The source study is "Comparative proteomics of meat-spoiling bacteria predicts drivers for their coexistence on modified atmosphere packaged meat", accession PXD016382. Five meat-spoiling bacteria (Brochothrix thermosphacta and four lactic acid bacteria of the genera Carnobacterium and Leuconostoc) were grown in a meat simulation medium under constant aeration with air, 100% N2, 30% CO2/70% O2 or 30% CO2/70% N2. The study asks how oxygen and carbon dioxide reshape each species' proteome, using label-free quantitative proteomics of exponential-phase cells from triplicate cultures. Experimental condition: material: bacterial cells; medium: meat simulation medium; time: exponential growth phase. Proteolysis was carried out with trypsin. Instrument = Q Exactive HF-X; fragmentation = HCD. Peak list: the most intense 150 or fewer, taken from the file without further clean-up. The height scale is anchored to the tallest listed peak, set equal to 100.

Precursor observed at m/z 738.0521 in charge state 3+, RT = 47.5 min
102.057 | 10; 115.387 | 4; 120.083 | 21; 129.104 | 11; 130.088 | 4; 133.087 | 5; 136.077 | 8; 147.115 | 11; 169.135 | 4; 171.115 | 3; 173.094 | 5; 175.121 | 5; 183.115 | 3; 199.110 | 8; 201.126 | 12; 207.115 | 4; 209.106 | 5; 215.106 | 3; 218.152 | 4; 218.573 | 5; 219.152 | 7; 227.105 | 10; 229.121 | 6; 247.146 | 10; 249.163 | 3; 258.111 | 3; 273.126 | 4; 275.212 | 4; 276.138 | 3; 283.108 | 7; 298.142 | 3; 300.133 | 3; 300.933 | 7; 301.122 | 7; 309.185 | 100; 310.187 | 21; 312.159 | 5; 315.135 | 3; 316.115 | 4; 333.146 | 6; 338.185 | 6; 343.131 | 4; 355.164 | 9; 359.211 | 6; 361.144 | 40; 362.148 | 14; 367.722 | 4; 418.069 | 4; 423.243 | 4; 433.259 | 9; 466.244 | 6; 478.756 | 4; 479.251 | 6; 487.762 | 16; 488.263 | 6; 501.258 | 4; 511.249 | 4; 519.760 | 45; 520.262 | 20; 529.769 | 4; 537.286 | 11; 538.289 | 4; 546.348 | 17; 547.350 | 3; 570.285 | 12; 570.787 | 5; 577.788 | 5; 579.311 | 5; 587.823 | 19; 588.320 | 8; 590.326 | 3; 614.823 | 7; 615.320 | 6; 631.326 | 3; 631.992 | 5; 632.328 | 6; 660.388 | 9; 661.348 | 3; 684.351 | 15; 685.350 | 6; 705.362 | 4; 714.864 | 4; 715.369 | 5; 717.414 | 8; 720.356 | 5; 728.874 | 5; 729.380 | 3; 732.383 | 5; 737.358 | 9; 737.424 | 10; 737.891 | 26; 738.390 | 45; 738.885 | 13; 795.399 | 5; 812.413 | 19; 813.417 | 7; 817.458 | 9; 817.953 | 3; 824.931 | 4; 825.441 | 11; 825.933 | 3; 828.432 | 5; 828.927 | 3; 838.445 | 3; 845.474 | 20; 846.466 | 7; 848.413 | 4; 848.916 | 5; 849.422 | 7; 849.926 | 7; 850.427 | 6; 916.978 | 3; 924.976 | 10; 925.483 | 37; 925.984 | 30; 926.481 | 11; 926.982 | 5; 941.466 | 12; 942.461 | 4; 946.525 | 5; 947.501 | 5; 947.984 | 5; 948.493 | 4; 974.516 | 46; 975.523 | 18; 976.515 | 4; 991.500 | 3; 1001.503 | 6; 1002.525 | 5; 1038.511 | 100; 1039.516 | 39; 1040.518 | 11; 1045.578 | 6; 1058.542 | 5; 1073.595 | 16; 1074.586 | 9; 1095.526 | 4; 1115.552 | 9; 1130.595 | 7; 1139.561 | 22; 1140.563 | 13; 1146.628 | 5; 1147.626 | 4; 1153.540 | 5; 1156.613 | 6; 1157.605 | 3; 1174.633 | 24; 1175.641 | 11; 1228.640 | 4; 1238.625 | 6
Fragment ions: 1038.511 y8 | 974.516 b8 | 519.760 y8++ | 1039.516 y8 13C | 1174.633 b10 | 1139.561 y9 | 120.083 imm. F | 845.474 b7 | 520.262 y8++ 13C | 587.823 b10++ | 812.413 y6 | 975.523 b8 13C | 546.348 b4 | 1073.595 b9 | 487.762 b8++ | 684.351 y5 | 1140.563 y9 13C | 570.285 y9++ | 201.126 internal VT | 941.466 y7 | 537.286 y4 | 1040.518 y8 13C2 | 1175.641 b10 13C | 102.057 imm. E | 227.105 internal PE | 433.259 b3 | 355.164 internal PEQ | 660.388 b5 | 199.110 internal TP | 588.320 b10++ 13C | 717.414 b6 | 136.077 imm. Y | 813.417 y6 13C | 466.244 y3 | 479.251 b8-NH3++ | 685.350 y5 13C | 1238.625 y10 | 488.263 b8++ 13C | 1156.613 b10-H2O | 338.185 y2 | 229.121 internal EV | 359.211 b6++ | 175.121 y1 | 570.787 y9++ 13C | 732.383 parent-NH3+++ | 946.525 a8 | 579.311 b10-NH3++ | 828.432 b7-NH3 | 795.399 y6-NH3 | 511.249 y8-NH3++ | 423.243 b7++ | 478.756 b8-H2O++ | 538.289 y4 13C | 300.133 internal NGQ | 276.138 internal QF | 315.135 internal GQE | 258.111 internal QE | 183.115 internal VT-H2O | 171.115 internal TP-CO | 838.445 b14++ | 547.350 b4 13C
Proposed peptide: RYLINGQEVTPEQFAQYR [99%]
Modified residues: none | Molecular formula: C99H150N28O30 | Calculated monoisotopic mass: 2211.1073 Da | Error: +12.3 ppm | Share of listed intensity explained: 50% | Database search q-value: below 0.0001 | Neutral mass: 2211.134 Da | Order taken from the database: R1-L3